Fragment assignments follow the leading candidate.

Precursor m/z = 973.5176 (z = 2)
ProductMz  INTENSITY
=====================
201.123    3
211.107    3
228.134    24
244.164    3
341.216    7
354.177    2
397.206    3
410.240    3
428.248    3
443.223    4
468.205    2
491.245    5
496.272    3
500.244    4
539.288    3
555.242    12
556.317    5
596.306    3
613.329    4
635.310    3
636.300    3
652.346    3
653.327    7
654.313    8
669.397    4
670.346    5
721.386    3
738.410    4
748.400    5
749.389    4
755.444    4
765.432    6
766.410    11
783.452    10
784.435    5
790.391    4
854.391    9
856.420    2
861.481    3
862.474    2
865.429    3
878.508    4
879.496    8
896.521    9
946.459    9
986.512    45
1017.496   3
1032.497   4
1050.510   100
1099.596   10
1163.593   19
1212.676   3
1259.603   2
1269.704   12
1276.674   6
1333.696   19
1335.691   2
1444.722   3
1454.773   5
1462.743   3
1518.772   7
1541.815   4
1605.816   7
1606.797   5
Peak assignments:
internal LS	201.123
b2-NH3+	211.107
b2+	228.134
b3+	341.216
internal PVAE	397.206
b4-H2O+	410.240
b4+	428.248
y4+	468.205
y5-CH4SO+	491.245
internal PVAEV	496.272
y5+	555.242
b6-NH3+	596.306
b6+	613.329
y6-H2O+	636.300
b7-H2O+	652.346
b7-NH3+	653.327
y6+	654.313
b7+	670.346
b8-H2O+	765.432
b8-NH3+	766.410
y8-CH4SO+	790.391
y8+	854.391
b9-H2O+	878.508
b9-NH3+	879.496
b9+	896.521
y10-CH4SO+	986.512
y10-H2O+	1032.497
y10+	1050.510
y11-CH4SO+	1099.596
y11+	1163.593
y12-CH4SO+	1212.676
y13-CH4SO+	1269.704
y12+	1276.674
y13+	1333.696
y14-NH3+	1444.722
y15-CH4SO+	1454.773
y15+	1518.772
y16-CH4SO+	1541.815
y16+	1605.816
Leading candidate: LNLSGQGLIPVAEVSSSM(+15.99)K
Estimated probability: 99%
Modified residues: oxidation on M18 | Elemental formula: C83H144N22O29S | Monoisotopic mass: 1945.0190 Da | Mass error: +0.8 ppm | Matched intensity: 80% | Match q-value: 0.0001 | Neutral mass: 1945.021 Da | Order taken from the database: L1-N2, G5-Q6, P10-V11, A12-E13, S16-K19

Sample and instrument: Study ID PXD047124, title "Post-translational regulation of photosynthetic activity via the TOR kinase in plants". Taxonomy: Nicotiana benthamiana. Recorded for this sample: material: leaf; treatment: biotin labelling; extract: streptavidin enrichment of biotinylated proteins. Cleaved with trypsin. MS2 spectra: HCD, acquired on Q Exactive.